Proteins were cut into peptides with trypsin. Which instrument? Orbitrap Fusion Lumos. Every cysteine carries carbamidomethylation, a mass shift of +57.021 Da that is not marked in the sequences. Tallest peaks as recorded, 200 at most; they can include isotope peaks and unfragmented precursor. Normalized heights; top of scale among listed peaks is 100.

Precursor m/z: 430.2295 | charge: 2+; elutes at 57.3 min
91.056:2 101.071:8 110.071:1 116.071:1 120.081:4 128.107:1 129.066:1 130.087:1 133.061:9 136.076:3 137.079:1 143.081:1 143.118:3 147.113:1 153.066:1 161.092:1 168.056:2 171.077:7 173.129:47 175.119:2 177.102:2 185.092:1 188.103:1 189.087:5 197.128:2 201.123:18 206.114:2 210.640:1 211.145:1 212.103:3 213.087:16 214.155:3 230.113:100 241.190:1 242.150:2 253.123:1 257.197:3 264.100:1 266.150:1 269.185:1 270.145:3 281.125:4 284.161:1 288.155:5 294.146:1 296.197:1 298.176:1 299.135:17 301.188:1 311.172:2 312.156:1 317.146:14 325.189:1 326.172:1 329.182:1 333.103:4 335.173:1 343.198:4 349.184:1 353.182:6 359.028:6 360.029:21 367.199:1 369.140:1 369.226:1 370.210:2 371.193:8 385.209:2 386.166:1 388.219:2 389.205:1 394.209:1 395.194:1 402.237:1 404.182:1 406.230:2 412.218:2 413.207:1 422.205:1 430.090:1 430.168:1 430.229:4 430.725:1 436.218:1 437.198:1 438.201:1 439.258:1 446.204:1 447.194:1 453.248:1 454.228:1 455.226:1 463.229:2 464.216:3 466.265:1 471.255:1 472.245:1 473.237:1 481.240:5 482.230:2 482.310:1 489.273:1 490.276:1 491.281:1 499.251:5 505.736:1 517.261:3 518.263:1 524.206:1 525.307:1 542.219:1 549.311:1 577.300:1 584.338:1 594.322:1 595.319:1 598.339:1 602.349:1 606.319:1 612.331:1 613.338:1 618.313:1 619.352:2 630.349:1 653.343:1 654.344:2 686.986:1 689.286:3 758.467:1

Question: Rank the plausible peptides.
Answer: SLSTQIPN - near certain

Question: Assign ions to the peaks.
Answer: 133.061 y1, 230.113 y2, 343.198 y3, 471.255 y4, 201.123 b2, 288.155 b3, 389.205 b4, 517.261 b5, 630.349 b6, 212.103 y2-H2O, 213.087 y2-NH3, 325.189 y3-H2O, 326.172 y3-NH3, 453.248 y4-H2O, 454.228 y4-NH3, 270.145 b3-H2O, 371.193 b4-H2O, 499.251 b5-H2O, 612.331 b6-H2O, 173.129 a2, 602.349 a6, 430.229 precursor 2+, 161.092 internal ST-CO, 171.077 internal ST-H2O, 189.087 internal ST, 211.145 internal IP, 214.155 internal QI-CO, 242.150 internal QI, 299.135 internal STQ-H2O, 317.146 internal STQ, 101.071 Imm-Q, 518.263 b5 isotope, 613.338 b6-H2O isotope

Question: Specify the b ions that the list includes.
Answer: b2, b3, b4, b5 and b6.

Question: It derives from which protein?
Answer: Uncharacterized protein (g.21578, A0A1B6FDN6, Cuerna arida), residues 235 to 242 (other genes whose proteins hold it: 4).

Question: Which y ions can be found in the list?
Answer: y1, y2, y3 and y4.